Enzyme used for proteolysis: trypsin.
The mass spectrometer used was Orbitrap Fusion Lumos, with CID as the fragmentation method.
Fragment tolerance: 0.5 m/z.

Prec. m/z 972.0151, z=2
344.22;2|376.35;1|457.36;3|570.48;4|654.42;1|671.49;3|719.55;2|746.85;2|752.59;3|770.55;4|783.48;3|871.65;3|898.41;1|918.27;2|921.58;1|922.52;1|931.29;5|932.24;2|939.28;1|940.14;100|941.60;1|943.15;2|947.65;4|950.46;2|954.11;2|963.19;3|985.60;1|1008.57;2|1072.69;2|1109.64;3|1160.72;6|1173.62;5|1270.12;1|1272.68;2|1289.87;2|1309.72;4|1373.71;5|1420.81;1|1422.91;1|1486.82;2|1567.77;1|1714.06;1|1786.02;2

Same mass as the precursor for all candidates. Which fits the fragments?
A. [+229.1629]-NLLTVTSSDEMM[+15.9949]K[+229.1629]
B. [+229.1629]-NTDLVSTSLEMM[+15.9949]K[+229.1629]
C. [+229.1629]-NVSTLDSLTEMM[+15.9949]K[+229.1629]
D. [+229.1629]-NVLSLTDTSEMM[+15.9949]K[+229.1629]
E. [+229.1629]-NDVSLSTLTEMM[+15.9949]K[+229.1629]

A. The number of matched b and y ions is 20 for A, 8 for B, 8 for C, 8 for D and 8 for E.

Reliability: 85%
Other candidates: [+229.1629]-NLLTVTSSDEM[+15.9949]MK[+229.1629], 10%
Annotated peaks under the best match:
y_1+: 376.35
y_4+: 783.48
y_8+: 1173.62
y_10+: 1373.71
b_2+: 457.36
b_3+: 570.48
b_4+: 671.49
b_5+: 770.55
b_6+: 871.65
b_9+: 1160.72
b_10+: 1289.87
b_11+: 1420.81
b_5-H2O+: 752.59
b_7-NH3+: 941.60
precursor-H2O++: 963.19